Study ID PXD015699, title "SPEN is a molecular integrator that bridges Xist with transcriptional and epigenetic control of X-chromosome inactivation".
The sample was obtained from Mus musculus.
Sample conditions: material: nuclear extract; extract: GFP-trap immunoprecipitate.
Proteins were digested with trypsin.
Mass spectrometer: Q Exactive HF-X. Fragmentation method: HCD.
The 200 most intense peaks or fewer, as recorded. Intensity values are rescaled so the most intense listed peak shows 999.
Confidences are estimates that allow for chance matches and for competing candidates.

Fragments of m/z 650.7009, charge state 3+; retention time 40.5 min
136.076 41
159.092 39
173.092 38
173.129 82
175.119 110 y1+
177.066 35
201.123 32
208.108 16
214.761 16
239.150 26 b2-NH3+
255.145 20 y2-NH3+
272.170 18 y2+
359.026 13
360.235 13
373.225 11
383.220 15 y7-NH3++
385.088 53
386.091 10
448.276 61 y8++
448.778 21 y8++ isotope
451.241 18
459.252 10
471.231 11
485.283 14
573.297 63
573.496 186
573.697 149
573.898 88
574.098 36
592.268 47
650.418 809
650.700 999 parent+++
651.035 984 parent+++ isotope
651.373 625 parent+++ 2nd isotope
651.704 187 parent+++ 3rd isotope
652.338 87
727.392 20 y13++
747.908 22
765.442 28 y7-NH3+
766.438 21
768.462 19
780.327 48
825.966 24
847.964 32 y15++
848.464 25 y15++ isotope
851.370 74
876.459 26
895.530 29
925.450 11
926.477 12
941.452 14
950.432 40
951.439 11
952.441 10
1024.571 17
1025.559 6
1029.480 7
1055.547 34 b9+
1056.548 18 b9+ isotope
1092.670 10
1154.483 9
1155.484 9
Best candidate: VRIQETQAELPRGSIPR (confidence 90%)
Share of listed intensity explained: 58%; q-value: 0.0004; Taxon: Mus musculus; Order not fixed by the main ion series: V1-R2, I3-Q4, E5-E9, L10-I15